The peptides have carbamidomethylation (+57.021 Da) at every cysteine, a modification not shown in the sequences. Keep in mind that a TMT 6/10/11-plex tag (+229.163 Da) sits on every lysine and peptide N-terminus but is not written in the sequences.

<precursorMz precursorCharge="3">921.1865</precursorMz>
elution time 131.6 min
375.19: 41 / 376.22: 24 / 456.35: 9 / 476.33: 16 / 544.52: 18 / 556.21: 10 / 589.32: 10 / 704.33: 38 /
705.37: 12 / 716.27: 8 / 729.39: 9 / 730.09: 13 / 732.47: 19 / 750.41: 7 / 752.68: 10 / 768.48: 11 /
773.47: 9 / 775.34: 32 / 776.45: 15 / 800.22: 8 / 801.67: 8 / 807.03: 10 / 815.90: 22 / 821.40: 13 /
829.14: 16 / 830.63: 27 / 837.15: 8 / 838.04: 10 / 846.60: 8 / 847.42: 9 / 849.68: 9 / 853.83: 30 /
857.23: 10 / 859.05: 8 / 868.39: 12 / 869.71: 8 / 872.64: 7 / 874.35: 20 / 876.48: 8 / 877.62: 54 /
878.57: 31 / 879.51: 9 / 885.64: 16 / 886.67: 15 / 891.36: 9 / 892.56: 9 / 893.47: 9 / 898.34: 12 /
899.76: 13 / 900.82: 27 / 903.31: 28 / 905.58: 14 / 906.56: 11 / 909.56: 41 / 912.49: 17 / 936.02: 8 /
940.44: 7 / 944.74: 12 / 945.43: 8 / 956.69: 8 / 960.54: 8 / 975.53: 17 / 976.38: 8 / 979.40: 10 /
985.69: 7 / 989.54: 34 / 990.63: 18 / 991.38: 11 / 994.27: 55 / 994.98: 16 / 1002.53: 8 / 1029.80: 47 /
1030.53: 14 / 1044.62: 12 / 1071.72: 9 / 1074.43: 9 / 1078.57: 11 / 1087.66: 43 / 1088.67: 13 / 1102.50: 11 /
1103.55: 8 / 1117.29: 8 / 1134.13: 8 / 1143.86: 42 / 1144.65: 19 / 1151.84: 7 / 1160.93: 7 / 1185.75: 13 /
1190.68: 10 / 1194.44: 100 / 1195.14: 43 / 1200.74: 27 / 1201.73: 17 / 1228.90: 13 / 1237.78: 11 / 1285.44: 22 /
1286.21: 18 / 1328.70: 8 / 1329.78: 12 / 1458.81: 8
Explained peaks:
375.19,y(3) +SLR
476.33,y(4) +T
589.32,y(5) +L
704.33,y(6) +D
775.34,y(7) +A
874.35,y(8) +V
989.54,y(9) +N(+0.98)
1102.50,y(10) +L
838.04,y(15)^2
456.35,b(2) +II
732.47,b(4) +YL
846.60,b(5) +N
1087.66,b(7) +QL
1200.74,b(8) +L
1328.70,b(9) +Q
830.63,b(12)^2 +EDS
944.74,b(14)^2 +LN(+0.98)
994.27,b(15)^2 +V
1029.80,b(16)^2 +A
1143.86,b(18)^2 +DL
1194.44,b(19)^2 +T
1237.78,b(20)^2 +S
705.37,y(6) M+1
776.45,y(7) M+1
990.63,y(9) M+1
1088.67,b(7) M+1
1103.55,y(10) M+1
1201.73,b(8) M+1
Candidate: IIYLNQLLQEDSLN(+0.98)VADLTSLR
Reliability: 90%
Close rivals: IIYLN(+0.98)QLLQEDSLNVADLTSLR (prob. 5%)
PTMs: deamidation on N14
Theoretical neutral mass: 2760.5112 Da
Precursor error: +9.6 ppm
Species: Homo sapiens
Neutral mass: 2760.538 Da
Order taken from the database: I1-I2, Y3-L4, Q6-L7, E10-S12, L21-R22

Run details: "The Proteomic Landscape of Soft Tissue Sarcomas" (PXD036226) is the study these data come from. Biological source: Homo sapiens. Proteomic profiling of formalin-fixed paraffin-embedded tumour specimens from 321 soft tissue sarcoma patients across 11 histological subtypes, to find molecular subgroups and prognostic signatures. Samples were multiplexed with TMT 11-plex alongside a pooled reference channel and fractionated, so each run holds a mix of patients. Recorded for this sample: material: formalin-fixed paraffin-embedded tumour tissue; clinical group: soft tissue sarcoma; mixed: 10 sarcoma patient samples plus pooled reference; fraction: high-pH fraction 05. For digestion, trypsin was used. The peptide ions were fragmented by CID; the mass spectrometer was Orbitrap Fusion Lumos. Fragment tolerance: 0.5 m/z.